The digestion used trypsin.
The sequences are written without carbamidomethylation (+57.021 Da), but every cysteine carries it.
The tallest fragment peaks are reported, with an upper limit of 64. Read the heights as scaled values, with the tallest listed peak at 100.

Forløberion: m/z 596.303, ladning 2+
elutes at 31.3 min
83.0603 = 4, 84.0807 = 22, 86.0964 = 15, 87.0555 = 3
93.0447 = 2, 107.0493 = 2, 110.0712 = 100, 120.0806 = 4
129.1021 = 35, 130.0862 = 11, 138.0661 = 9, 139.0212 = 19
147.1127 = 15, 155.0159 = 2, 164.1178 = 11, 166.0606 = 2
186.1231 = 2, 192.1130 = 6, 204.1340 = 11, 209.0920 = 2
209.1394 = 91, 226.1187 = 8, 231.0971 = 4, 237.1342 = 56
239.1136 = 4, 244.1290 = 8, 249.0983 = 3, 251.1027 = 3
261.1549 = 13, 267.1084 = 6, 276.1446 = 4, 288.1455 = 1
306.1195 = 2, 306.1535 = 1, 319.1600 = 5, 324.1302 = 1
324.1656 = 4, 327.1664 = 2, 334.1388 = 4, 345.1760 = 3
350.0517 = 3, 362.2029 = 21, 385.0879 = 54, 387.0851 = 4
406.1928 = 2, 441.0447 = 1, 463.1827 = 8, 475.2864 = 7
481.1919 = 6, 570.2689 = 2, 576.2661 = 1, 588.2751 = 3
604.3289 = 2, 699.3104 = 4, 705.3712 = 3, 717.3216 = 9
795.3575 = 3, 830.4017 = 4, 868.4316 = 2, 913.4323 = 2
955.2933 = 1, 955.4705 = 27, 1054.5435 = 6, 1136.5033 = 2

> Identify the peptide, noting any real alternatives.
HVSYTEITNK, almost certain

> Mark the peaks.
imm. H 110.0712; a2 209.1394; b2 237.1342; y1-H2O 129.1021; y8 955.4705; imm. K-NH3 84.0807; y3 362.2029; imm. L/I 86.0964; y1 147.1127; y2 261.1549; y1-NH3 130.0862; b6 717.3216; y2-NH3 244.1290; y4 475.2864; y9 1054.5435; int SYTE 481.1919; b7 830.4017; b6-H2O 699.3104; int TE 231.0971; b3 324.1656; y6 705.3712; imm. N 87.0555; b5 588.2751; y3-NH3 345.1760; int SY 251.1027; y7 868.4316; y5 604.3289; b5-H2O 570.2689; b8-H2O 913.4323; b3-H2O 306.1535

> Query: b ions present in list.
b2, b3, b5, b6 and b7.

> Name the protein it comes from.
BabA (Q6T8D3, Helicobacter pylori), residues 260 to 269; the same sequence is also encoded elsewhere (other genes: 15).

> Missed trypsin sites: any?
No missed cleavages.

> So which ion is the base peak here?
m/z 110.0712 is assigned as imm. H, that is, the immonium ion of histidine.